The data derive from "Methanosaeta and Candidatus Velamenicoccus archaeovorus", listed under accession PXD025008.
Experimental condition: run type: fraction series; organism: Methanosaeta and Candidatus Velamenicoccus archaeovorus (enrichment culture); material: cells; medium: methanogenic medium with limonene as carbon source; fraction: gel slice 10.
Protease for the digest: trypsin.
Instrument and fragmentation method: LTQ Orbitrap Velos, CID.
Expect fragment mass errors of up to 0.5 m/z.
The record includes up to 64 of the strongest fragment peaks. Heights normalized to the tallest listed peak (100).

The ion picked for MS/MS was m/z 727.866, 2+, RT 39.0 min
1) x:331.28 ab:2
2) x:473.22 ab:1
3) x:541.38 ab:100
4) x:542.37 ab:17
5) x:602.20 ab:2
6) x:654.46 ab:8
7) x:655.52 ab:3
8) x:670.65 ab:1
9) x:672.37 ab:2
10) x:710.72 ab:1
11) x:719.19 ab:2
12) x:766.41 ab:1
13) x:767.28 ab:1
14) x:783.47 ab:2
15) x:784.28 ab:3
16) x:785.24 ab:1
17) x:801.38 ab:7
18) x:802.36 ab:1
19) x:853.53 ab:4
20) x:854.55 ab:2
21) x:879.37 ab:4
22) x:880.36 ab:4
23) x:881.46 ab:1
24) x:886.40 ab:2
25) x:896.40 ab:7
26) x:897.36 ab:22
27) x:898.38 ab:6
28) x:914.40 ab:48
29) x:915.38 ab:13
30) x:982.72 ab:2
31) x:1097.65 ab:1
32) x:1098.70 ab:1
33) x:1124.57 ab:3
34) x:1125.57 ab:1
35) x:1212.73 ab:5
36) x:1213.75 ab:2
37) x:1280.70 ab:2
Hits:
  NQDDEQAIPLGVR (0.99)
PTMs: none
Matched intensity: 92%
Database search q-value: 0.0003
Neutral mass: 1453.717 Da
Order not shown by the fragments: N1-Q2, Q6-A7, P9-L10, G11-V12
Explained peaks: 331.28 (y3), 473.22 (b4), 541.38 (y5), 542.37 (y5 isotope), 602.20 (b5), 654.46 (y6), 655.52 (y6 isotope), 784.28 (b7-NH3), 785.24 (b7-NH3 isotope), 801.38 (b7), 802.36 (b7 isotope), 853.53 (y8), 854.55 (y8 isotope), 896.40 (b8-H2O), 897.36 (b8-NH3), 898.38 (b8-NH3 isotope), 914.40 (b8), 915.38 (b8 isotope), 982.72 (y9), 1124.57 (b10), 1125.57 (b10 isotope), 1212.73 (y11), 1213.75 (y11 isotope), 1280.70 (b12)